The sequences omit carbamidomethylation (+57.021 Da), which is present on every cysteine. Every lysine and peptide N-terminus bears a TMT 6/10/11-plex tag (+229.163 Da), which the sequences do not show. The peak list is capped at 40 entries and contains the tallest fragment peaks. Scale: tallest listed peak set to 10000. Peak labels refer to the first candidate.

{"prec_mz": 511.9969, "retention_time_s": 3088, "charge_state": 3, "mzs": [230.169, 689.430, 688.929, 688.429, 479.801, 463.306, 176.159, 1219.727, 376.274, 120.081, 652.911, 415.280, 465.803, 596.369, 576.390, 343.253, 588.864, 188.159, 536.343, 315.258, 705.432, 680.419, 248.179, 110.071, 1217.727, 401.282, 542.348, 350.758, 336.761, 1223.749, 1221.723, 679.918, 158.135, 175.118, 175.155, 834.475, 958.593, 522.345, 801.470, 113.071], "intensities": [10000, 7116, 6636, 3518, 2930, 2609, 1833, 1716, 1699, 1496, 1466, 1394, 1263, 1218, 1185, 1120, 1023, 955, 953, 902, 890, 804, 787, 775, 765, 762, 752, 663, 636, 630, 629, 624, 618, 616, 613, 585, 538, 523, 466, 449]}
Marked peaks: y1 +K (376.274), y2 +S (463.306), y3 +I (576.390), y4 +E (705.432), y5 +E (834.475), y6^2 +K (596.369), b1 +L (343.253), b2^2 +K (350.758), b3^2 +E (415.280), b4 +E (958.593), b4^2 (479.801), b5^2 +I (536.343), a1 (315.258), intact tag (230.169)
Putative peptide: LKEEISK
Estimated confidence: 90%
Formula: C61[13C]12H127N12[15N]3O19
Calculated monoisotopic mass: 1532.9746 Da
Precursor mass error: -3.7 ppm
Backbone bonds with an ion: 6 of 6
Precursor neutral mass: 1532.969 Da
Residues the ladder does not order: none

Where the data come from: The origin of the sample is Mus musculus. Sample details: material: CD4+ T cell blasts; extract: streptavidin affinity purification; mixed: p110δ-AviTag vs control pull-down, unstimulated vs TCR-stimulated. Protein digestion was performed with trypsin. Peptides were fragmented with HCD and the spectra were recorded on Q Exactive Plus.